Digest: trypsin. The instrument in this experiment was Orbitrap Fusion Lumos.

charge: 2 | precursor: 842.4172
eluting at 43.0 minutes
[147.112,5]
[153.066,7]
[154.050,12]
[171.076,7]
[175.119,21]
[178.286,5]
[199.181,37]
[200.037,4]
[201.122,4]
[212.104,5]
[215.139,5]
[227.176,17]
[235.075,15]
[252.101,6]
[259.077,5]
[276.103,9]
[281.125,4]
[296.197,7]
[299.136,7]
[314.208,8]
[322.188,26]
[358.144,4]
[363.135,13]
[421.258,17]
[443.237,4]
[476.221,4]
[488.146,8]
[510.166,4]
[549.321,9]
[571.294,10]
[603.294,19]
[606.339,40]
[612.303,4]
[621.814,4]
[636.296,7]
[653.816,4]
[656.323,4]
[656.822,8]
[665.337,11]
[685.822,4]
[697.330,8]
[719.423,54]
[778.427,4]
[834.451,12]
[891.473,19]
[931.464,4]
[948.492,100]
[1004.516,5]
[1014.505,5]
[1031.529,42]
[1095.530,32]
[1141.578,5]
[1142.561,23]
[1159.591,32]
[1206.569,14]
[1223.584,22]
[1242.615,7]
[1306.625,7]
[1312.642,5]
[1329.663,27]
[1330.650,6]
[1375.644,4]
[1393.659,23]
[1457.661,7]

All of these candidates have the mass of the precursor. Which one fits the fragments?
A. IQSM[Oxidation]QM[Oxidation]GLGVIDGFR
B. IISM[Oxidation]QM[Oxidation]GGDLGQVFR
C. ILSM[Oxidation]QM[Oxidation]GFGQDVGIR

Best fit: B
How many b and y ions does each candidate match? 3 for A, 16 for B and 10 for C.

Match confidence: almost certain
Explained peaks: 175.119 (y1); 199.181 (a2); 201.122 (internal-IS); 227.176 (b2); 235.075 (internal-SM[Oxidation]); 276.103 (internal-M[Oxidation]Q); 296.197 (b3-H2O); 314.208 (b3); 322.188 (y2); 363.135 (internal-SM[Oxidation]Q); 421.258 (y3); 443.237 (b4-H2O); 476.221 (internal-ISM[Oxidation]Q); 549.321 (y4); 571.294 (b5-H2O); 603.294 (y11-H2O(2+)); 606.339 (y5); 612.303 (y11(2+)); 653.816 (y12-CH4SO(2+)); 685.822 (y12(2+)); 719.423 (y6); 834.451 (y7); 891.473 (y8); 931.464 (y9-NH3); 948.492 (y9); 1031.529 (y10-CH4SO); 1095.530 (y10); 1159.591 (y11-CH4SO); 1206.569 (y11-NH3); 1223.584 (y11); 1306.625 (y12-CH4SO); 1393.659 (y13-CH4SO); 1457.661 (y13)